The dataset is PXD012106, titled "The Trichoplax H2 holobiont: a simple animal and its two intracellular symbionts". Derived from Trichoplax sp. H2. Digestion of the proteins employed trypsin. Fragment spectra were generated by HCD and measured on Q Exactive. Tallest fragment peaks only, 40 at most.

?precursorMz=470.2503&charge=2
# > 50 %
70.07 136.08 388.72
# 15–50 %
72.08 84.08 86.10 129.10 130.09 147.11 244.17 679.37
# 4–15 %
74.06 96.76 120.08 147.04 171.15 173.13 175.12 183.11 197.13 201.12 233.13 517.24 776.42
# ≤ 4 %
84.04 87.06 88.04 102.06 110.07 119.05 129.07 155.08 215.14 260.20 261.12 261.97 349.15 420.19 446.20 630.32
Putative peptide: YPGYQAIK [95%]
PTMs: none
Monoisotopic mass: 938.4862 Da
Explained intensity: 71%
Bonds covered: 4 of 7
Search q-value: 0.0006
Observed mass: 938.486 Da
Ions assigned: 70.07 (imm P) | 84.04 (imm Q-NH3) | 84.08 (imm K-NH3) | 86.10 (imm L/I) | 129.10 (y1-H2O) | 130.09 (y1-NH3) | 136.08 (imm Y) | 147.11 (y1) | 155.08 (internal-PG) | 233.13 (a2) | 260.20 (y2) | 261.12 (b2) | 349.15 (internal-GYQ) | 388.72 (y7++) | 420.19 (internal-GYQA) | 446.20 (internal-PGYQ) | 517.24 (internal-PGYQA) | 679.37 (y6) | 776.42 (y7)